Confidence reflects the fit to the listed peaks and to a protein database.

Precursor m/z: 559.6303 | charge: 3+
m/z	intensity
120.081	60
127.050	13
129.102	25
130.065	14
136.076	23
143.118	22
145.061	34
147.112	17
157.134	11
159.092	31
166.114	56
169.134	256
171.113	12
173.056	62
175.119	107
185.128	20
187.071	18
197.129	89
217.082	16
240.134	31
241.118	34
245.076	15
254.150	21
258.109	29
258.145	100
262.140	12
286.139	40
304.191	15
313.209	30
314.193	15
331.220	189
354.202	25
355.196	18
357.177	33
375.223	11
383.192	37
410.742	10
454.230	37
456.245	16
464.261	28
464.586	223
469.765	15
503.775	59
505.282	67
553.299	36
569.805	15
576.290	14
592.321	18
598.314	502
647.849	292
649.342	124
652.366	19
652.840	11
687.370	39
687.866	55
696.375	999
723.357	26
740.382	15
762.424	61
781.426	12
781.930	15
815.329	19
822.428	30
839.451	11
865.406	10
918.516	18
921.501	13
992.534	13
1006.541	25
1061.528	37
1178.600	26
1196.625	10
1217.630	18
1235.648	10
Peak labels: 175.12 (y1), 331.22 (y2), 166.11 (y2(2+)), 740.38 (y5), 839.45 (y6), 469.77 (y7(2+)), 505.28 (y8(2+)), 569.81 (y9(2+)), 598.31 (y10(2+)), 647.85 (y11(2+)), 696.38 (y12(2+)), 464.59 (y12(3+)), 781.43 (y14(2+)), 173.06 (b2), 286.14 (b3), 383.19 (b4), 313.21 (y2-18), 314.19 (y2-17), 576.29 (y4-17), 723.36 (y5-17), 822.43 (y6-17), 921.50 (y7-17), 992.53 (y8-17), 1178.60 (y10-17), 687.37 (y12-18(2+)), 687.87 (y12-17(2+)), 145.06 (a2), 258.15 (a3), 355.20 (a4), 143.12 (internal-GL-28), 169.13 (internal-PV-28), 171.11 (internal-GL), 187.07 (internal-GE), 197.13 (internal-PV), 254.15 (internal-PVG), 258.11 (internal-GEA), 357.18 (internal-VGEA), 454.23 (internal-PVGEA), 553.30 (internal-PVGEAV), 120.08 (immonium F), 781.93 (y14(2+) iso1)
Proposed peptides:
1) N(deam)GLPVGEAVVFFDRR, probability 99%
Monoisotopic mass: 1675.8682 Da
Mass error: +0.5 ppm
Intensity explained: 82%
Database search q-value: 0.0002
From protein: L-threonine aldolase (ltaA, Q0K830)
Location: 205-219
Taxon: Cupriavidus necator
Stretches of unproven order: F11-D13

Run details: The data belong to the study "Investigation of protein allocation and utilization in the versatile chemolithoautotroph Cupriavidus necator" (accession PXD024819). Material from Cupriavidus necator H16 was analysed. Digest: trypsin. Instrument: Q Exactive HF (fragmentation by HCD).